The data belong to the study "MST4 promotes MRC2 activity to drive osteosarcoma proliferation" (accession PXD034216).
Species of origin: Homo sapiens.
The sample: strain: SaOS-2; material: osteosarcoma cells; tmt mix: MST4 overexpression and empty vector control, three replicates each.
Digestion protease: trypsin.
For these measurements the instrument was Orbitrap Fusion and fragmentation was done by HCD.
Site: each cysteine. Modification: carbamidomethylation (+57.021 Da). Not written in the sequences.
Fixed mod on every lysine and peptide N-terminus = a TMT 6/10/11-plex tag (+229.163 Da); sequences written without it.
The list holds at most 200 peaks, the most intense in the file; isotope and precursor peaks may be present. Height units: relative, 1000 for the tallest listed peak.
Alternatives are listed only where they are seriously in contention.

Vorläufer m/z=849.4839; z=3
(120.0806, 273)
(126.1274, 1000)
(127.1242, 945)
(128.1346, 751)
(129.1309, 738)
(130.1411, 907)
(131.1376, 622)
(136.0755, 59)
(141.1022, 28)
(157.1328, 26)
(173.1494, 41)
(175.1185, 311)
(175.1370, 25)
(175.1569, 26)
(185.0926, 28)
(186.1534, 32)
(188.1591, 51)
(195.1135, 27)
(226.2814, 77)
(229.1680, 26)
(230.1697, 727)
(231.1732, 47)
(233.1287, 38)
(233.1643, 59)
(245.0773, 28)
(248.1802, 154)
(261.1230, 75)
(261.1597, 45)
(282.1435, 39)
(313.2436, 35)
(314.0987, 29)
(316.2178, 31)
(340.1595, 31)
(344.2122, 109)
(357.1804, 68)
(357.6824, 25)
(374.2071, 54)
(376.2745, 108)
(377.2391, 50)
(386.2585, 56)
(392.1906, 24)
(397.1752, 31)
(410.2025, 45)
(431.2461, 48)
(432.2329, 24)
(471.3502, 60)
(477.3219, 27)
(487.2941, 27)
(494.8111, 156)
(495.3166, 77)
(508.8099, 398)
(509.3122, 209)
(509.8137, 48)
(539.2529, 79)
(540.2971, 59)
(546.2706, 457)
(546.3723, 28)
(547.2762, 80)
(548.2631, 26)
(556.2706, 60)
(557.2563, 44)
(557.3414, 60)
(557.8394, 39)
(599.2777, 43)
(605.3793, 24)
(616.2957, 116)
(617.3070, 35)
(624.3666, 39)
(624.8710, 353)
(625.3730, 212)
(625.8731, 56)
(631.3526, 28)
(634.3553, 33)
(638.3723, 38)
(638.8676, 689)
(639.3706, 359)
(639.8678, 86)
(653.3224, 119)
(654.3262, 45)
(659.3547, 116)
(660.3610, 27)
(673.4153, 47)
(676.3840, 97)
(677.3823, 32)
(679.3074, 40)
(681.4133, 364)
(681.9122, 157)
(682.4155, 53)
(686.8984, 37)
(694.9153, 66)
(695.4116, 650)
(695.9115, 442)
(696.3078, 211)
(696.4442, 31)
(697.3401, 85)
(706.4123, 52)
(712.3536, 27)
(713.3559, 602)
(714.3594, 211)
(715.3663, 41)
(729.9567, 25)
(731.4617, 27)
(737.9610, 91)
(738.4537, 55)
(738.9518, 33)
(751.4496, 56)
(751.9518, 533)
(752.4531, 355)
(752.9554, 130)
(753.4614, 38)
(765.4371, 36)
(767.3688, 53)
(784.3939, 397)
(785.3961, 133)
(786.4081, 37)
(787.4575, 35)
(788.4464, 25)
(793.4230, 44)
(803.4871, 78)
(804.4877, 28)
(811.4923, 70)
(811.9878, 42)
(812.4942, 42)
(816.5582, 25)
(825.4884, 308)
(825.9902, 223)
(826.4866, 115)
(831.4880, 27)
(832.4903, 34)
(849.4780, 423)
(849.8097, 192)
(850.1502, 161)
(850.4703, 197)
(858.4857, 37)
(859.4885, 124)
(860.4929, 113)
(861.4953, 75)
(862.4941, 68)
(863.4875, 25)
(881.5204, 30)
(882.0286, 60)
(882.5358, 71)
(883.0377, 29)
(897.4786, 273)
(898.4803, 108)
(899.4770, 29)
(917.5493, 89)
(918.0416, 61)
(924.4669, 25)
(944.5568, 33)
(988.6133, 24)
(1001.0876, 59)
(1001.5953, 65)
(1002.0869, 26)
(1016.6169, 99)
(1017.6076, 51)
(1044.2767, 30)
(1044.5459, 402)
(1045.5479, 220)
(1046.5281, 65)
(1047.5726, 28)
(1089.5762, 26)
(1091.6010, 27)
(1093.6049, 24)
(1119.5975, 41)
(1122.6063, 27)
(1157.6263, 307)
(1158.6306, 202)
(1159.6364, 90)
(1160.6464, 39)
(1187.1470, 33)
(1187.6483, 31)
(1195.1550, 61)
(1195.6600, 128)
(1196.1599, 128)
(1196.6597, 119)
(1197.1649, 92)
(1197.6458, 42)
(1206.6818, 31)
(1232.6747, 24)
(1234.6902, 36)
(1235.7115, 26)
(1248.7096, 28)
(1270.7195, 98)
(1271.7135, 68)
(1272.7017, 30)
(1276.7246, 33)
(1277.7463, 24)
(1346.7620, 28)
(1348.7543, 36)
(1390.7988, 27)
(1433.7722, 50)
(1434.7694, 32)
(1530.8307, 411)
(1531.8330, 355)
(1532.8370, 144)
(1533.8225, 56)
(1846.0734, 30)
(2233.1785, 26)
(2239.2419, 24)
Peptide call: NSDLKPYIIFIAPPSQER - 99%
Calculated mass: 2545.4310 Da
Backbone bonds with an ion: 13 of 17
Protein match: Protein PALS1 (PALS1, Q8N3R9)
Location: 587-604
Neutral mass: 2545.430 Da
Residues whose order the peaks leave open: P13-E17
Ion assignments: y1 175.1185, y6 713.3559, y6^2 357.1804, y7 784.3939, y8 897.4786, y9 1044.5459, y10 1157.6263, y11 1270.7195, y12 1433.7722, y13 1530.8307, y15^2 1001.0876, b1 344.2122, b2 431.2461, b3 546.2706, b4 659.3547, b5 1016.6169, b5^2 508.8099, b6^2 557.3414, b7 1276.7246, b7^2 638.8676, b8^2 695.4116, b9^2 751.9518, b10^2 825.4884, b11^2 882.0286, b12^2 917.5493, y5-NH3 599.2777, y7-NH3 767.3688, y17-NH3^2 1093.6049, b8-NH3^2 686.8984, a1 316.2178, a5 988.6133, precursor^3 849.4780, PS internal 185.0926, PP internal 195.1135, PY-CO internal 233.1287, IF-CO internal 233.1643, PY internal 261.1230, IF internal 261.1597, PPS internal 282.1435, PYI internal 374.2071, PPSQ internal 410.2025, LK internal 471.3502, PYII internal 487.2941, PYIIF internal 634.3553, LKPY internal 731.4617, F immonium 120.0806, Y immonium 136.0755, tag ion 230.1697, reporter ion 126.1274, reporter ion 127.1242, reporter ion 128.1346, reporter ion 129.1309, reporter ion 130.1411, reporter ion 131.1376, tag ion 13C 231.1732, y6^2 13C 357.6824, b5^2 13C 509.3122, b5^2 13C2 509.8137, b3 13C 547.2762, b6^2 13C 557.8394, b7^2 13C 639.3706, b7^2 13C2 639.8678, b4 13C 660.3610, b8^2 13C 695.9115, y6 13C 714.3594, y6 13C2 715.3663, b9^2 13C 752.4531, b9^2 13C2 752.9554, b9^2 13C3 753.4614, y7 13C 785.3961, b10^2 13C 825.9902, b10^2 13C2 826.4866, precursor^3 13C 849.8097, precursor^3 13C2 850.1502, b11^2 13C 882.5358, b11^2 13C2 883.0377, y8 13C 898.4803, y8 13C2 899.4770, y15^2 13C 1001.5953, y9 13C 1045.5479, y10 13C 1158.6306, y10 13C2 1159.6364, y10 13C3 1160.6464, y11 13C 1271.7135, y12 13C 1434.7694, y13 13C 1531.8330, y13 13C2 1532.8370